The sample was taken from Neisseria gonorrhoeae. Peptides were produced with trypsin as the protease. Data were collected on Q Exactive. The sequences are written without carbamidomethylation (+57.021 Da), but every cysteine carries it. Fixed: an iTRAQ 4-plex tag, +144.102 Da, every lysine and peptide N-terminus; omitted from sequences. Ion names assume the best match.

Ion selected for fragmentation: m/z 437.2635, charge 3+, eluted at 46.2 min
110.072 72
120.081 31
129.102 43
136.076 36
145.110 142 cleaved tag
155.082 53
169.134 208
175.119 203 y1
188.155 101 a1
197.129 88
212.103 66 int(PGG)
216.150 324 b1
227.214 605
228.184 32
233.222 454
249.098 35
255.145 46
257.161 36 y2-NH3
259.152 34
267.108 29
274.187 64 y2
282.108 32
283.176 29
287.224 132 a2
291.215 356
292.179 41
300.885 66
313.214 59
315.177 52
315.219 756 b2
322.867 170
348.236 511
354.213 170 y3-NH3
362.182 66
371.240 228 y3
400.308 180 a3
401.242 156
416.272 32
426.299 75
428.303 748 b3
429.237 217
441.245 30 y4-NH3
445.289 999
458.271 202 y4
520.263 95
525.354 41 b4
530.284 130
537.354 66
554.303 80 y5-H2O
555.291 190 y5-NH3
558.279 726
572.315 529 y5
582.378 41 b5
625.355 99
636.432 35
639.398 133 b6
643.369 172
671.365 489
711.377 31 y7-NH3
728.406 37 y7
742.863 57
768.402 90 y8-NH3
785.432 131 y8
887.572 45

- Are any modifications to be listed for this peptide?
  No, none.

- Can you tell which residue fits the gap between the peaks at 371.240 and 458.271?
  Here the gap is 87.031, a match for serine (S) with its residue mass of 87.032.

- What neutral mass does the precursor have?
  Neutral mass = 3 × (m/z − 1.00728) = 1308.769 Da.

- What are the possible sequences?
  AVIPGGVNSPVR, probability 99%

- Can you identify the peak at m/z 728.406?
  At m/z 728.406 the ion is y7, which denotes the last 7 residues (GVNSPVR), charge 1+.

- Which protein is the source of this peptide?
  Glutamate-1-semialdehyde 2,1-aminomutase (hemL, A0AB74E9C8), residues 13 to 24.

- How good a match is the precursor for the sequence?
  Referenced to the computed m/z of 437.2618, the error is +3.9 ppm.

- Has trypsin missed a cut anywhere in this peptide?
  None present.